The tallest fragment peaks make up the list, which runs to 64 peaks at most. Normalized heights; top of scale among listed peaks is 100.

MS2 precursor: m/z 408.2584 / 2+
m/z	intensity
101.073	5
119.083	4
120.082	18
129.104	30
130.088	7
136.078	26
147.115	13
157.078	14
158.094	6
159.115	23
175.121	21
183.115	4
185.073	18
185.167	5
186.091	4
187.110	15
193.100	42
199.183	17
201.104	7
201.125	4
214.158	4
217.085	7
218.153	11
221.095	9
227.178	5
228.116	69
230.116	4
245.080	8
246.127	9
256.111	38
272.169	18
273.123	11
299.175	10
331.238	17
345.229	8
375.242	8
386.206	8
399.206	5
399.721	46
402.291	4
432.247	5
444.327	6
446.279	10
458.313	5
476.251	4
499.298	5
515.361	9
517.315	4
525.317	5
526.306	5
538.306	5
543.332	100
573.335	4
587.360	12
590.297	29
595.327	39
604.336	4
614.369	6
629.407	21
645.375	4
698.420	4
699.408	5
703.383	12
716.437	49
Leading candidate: VSNAILAK - 99%
Mods: none; Formula: C36H66N10O11; Share of listed intensity explained: 22%; Bonds covered: 7 of 7
Identified fragments:
  129.104 y1-H2O+
  130.088 y1-NH3+
  147.115 y1+
  159.115 a2+
  187.110 b2+
  201.125 y2-NH3+
  218.153 y2+
  331.238 y3+
  444.327 y4+
  515.361 y5+
  629.407 y6+
  699.408 y7-NH3+
  716.437 y7+

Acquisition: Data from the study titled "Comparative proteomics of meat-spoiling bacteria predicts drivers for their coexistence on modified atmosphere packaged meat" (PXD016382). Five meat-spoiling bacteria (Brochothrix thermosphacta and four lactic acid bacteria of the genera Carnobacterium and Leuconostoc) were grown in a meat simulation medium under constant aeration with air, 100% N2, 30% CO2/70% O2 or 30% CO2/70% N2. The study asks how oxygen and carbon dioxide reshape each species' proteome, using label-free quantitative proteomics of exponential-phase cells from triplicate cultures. The sample: material: bacterial cells; medium: meat simulation medium; time: exponential growth phase. Proteolysis: trypsin. Tandem mass spectra were obtained on Q Exactive HF-X by means of HCD fragmentation.